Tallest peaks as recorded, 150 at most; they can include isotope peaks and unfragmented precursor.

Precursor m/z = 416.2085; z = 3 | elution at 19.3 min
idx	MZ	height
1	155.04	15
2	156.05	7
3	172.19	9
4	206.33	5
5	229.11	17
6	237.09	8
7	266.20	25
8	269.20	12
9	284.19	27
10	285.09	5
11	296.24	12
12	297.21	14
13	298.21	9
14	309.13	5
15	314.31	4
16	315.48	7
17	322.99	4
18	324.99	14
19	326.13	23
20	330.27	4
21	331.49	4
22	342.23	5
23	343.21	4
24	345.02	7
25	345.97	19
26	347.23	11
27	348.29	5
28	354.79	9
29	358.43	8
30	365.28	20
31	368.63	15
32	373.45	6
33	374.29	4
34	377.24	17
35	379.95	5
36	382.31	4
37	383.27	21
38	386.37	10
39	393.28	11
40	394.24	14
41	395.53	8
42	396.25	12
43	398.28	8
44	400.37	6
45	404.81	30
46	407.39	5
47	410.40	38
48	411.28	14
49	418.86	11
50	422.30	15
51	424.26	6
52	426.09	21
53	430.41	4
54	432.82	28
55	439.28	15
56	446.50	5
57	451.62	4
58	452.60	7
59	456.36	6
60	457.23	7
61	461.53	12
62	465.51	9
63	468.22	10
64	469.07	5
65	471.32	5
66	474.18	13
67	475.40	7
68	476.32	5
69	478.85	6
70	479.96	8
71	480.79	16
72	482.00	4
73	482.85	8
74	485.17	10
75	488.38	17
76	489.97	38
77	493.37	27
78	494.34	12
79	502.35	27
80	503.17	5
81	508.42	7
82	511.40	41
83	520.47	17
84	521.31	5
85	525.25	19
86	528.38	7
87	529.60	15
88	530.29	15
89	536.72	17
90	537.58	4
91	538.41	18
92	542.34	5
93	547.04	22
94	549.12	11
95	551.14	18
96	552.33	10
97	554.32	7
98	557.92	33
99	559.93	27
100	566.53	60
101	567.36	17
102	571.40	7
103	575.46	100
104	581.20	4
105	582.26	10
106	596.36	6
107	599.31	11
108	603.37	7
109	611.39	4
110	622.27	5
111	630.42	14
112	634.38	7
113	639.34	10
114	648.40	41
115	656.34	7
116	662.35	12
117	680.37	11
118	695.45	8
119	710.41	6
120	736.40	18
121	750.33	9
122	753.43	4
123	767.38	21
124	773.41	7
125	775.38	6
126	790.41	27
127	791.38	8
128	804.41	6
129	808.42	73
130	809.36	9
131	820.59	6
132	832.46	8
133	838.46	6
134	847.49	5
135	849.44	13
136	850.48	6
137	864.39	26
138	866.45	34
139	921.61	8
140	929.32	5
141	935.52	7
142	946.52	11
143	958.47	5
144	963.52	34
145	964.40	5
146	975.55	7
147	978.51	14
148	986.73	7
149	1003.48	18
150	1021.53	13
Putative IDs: {"PGNGIC[Carbamidomethyl]HQVHK": "99%"}
Calculated monoisotopic mass: 1245.6037 Da
Share of listed intensity explained: 37%
Bonds covered: 9 of 10
Neutral mass: 1245.604 Da
Stretches of unproven order: H10-K11
Interpreted peaks: 284.19 [y_2]; 383.27 [y_3]; 511.40 [y_4]; 648.40 [y_5]; 324.99 [y_5²⁺]; 808.42 [y_6]; 404.81 [y_6²⁺]; 461.53 [y_7²⁺]; 978.51 [y_8]; 489.97 [y_8²⁺]; 547.04 [y_9²⁺]; 575.46 [y_10²⁺]; 155.04 [b_2]; 269.20 [b_3]; 326.13 [b_4]; 439.28 [b_5]; 599.31 [b_6]; 736.40 [b_7]; 368.63 [b_7²⁺]; 864.39 [b_8]; 432.82 [b_8²⁺]; 963.52 [b_9]; 266.20 [y_2-H2O]; 493.37 [y_4-H2O]; 309.13 [b_4-NH3]; 410.40 [p-H2O³⁺]; 809.36 [y_6 iso1]; 964.40 [b_9 iso1]

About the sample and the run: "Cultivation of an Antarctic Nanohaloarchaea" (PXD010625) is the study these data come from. The sample: run type: fraction series; organism: Candidatus Nanohaloarchaeum antarcticus with Halorubrum lacusprofundi (enrichment co-culture); material: cells (whole cell protein extract); extract: SDS-PAGE gel slice, in-gel trypsin digest; fraction: gel slice 95-175 kDa. The digest was prepared with trypsin. Instrument for these spectra: Orbitrap Fusion Lumos. Fragments were measured at unit resolution, so match them within 0.5 m/z.